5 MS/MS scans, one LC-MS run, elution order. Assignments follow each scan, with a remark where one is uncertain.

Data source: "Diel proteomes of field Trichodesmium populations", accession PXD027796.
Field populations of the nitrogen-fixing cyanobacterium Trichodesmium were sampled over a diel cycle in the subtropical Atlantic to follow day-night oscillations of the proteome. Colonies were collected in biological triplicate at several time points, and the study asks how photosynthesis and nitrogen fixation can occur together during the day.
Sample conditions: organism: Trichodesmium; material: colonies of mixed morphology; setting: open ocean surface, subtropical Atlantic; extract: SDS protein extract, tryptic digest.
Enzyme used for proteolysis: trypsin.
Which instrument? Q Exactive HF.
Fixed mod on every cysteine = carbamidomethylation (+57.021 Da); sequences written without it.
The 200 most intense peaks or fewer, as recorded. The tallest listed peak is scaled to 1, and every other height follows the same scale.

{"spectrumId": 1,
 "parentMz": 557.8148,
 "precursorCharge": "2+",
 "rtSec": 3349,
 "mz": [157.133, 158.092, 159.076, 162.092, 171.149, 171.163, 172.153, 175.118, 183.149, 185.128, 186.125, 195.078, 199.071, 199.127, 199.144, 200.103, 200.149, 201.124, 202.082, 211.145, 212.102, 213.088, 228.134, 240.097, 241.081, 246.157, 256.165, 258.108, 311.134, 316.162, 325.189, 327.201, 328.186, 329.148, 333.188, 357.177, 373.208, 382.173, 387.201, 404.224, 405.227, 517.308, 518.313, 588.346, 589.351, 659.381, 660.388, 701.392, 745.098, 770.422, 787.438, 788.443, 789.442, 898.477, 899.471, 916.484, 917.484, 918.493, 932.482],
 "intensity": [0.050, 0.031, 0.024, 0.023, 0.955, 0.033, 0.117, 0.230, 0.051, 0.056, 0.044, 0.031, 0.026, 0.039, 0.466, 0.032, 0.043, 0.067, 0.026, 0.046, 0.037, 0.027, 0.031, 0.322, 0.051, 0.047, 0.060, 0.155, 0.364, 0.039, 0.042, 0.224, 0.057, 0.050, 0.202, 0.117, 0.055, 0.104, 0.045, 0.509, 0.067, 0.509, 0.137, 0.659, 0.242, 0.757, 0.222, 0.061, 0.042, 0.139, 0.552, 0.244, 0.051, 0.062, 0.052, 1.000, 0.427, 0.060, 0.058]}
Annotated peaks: y1 +R = 175.12, y2 +A = 246.16, y3 +S = 333.19, y4 +A = 404.22, y5 +I = 517.31, y6 +A = 588.35, y7 +A = 659.38, y8 +Q = 787.44, y9 +E = 916.48, b2 +VV = 199.14, b3 +E = 328.19, y1-NH3 = 158.09, y3-NH3 = 316.16, y4-NH3 = 387.20, y8-NH3 = 770.42, y9-H2O = 898.48, a2 = 171.15, AI-CO internal = 157.13, AS internal = 159.08, AI internal = 185.13, QA internal = 200.10, EQ-H2O internal = 240.10, AAI internal = 256.17, EQ internal = 258.11, AAIA internal = 327.20, VEQ internal = 357.18, a2+i = 172.15, b2+i = 200.15, y4+i = 405.23, y5+i = 518.31, y6+i = 589.35, y7+i = 660.39, y8+i = 788.44, y8+2i = 789.44, y9+i = 917.48, y9+2i = 918.49
Proposed sequence: VVEQAAIASAR
Match confidence: confident, 99%
Precursor neutral mass: 1113.615 Da

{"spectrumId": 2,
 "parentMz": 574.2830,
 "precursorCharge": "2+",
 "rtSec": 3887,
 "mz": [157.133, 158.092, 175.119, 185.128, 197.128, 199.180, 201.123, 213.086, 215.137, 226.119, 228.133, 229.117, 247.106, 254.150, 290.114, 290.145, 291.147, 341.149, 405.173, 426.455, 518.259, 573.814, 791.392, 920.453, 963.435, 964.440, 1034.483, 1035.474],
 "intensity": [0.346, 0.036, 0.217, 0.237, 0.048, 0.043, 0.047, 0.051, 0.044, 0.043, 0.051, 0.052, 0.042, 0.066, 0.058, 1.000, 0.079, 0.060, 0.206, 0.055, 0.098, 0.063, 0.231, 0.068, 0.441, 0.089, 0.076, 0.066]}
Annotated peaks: y1 +R = 175.12, y2 +D = 290.15, y3 +D = 405.17, y4 +L = 518.26, y7 +SSV = 791.39, y9 +GD = 963.44, y10 +A = 1034.48, b2 +LA = 185.13, y1-NH3 = 158.09, a2 = 157.13, LD-CO internal = 201.12, LD internal = 229.12, y2+i = 291.15, y9+i = 964.44
Proposed sequence: LAGDSSVLDDR
Match confidence: confident, 99%
Precursor neutral mass: 1146.551 Da

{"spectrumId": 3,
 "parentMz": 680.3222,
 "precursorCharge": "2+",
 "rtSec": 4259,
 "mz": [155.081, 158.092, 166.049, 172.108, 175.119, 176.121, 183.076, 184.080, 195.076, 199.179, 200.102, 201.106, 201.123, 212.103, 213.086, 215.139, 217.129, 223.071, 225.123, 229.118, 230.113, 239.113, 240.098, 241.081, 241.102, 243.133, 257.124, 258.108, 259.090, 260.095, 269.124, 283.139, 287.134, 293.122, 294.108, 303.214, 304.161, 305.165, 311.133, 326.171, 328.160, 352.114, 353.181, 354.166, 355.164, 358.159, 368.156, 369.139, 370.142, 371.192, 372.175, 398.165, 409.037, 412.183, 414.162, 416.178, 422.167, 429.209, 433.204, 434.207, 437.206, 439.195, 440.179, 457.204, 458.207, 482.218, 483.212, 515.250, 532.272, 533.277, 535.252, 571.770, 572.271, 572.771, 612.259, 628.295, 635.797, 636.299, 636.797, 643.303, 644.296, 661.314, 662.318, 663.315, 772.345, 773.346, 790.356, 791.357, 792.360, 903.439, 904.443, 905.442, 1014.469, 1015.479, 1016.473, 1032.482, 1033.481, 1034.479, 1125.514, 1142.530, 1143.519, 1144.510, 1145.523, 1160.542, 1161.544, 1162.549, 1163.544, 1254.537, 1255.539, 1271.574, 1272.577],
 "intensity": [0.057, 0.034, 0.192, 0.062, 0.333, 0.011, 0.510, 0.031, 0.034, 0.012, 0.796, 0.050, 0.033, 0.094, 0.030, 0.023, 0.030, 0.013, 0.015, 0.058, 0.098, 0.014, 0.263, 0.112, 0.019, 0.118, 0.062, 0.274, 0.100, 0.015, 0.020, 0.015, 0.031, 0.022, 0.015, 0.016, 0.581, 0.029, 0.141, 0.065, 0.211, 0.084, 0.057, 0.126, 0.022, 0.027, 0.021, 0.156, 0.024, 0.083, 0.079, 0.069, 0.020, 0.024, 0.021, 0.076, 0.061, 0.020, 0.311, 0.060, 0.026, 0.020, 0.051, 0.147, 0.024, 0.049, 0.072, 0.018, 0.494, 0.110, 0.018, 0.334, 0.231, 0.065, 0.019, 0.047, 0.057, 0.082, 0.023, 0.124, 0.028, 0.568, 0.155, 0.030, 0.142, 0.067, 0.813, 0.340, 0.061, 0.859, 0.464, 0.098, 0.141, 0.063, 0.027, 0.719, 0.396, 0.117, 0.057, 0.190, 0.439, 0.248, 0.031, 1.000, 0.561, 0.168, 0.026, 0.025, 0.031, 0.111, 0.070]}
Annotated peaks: none
Proposed sequence: no peptide assigned
Precursor neutral mass: 1358.630 Da

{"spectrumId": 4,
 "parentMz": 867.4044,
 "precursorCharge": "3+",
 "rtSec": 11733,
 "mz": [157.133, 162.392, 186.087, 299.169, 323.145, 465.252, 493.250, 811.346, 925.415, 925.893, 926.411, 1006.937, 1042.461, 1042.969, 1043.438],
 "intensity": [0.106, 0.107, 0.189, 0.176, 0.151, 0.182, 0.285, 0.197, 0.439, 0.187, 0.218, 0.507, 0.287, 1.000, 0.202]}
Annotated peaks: b2 +AN = 186.09, b3 +H = 323.15, b5 +GI = 493.25, b16(2+) = 811.35, b19(2+) +IDY = 1006.94, b20(2+) +A = 1042.46, a5 = 465.25, AIN internal = 299.17
Proposed sequence: ANHGITGQGATEANNYIDYAINALS and a sodium ion in place of a proton (+21.982 Da), position not fixed by the fragments
Match confidence: tentative, 40%
Precursor neutral mass: 2599.191 Da

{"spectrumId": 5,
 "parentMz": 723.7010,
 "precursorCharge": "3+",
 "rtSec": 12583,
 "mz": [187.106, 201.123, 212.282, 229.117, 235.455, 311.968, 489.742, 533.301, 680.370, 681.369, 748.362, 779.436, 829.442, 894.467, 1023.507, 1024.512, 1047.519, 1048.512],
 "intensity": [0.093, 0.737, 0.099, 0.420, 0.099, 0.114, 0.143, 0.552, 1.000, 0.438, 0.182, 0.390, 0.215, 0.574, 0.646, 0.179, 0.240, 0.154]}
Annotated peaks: none
Proposed sequence: none found
Precursor neutral mass: 2168.081 Da